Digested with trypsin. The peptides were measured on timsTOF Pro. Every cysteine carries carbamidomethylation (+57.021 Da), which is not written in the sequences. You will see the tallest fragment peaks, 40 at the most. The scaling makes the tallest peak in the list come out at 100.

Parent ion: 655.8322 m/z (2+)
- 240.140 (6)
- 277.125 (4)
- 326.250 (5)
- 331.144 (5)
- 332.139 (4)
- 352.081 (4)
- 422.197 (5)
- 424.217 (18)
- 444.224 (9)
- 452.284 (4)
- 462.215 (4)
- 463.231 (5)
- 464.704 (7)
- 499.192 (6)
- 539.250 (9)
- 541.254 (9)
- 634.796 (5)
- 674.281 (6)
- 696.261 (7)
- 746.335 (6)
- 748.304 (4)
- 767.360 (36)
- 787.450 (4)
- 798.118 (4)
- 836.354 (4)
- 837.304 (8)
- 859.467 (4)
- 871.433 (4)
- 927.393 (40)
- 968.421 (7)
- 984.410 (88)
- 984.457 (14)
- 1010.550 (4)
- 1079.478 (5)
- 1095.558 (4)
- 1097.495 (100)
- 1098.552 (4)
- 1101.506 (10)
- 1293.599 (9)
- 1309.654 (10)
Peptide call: IVLGCIDDYGGK with an M+1 precursor [0.99]
Explained intensity: 64%
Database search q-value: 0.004
Protein match: Rhoptry neck protein 5, putative (PBANKA_0713100, A0A509AHG8)
Protein positions: 708-719
Protein's organism: Plasmodium berghei
Precursor neutral mass: 1309.650 Da (M+1 peak)
What each peak is: 326.250: b3; 331.144: int. LGC; 424.217: y4; 539.250: y5; 767.360: y7; 927.393: y8; 984.410: y9; 1079.478: y10-H2O; 1097.495: y10; 1309.654: p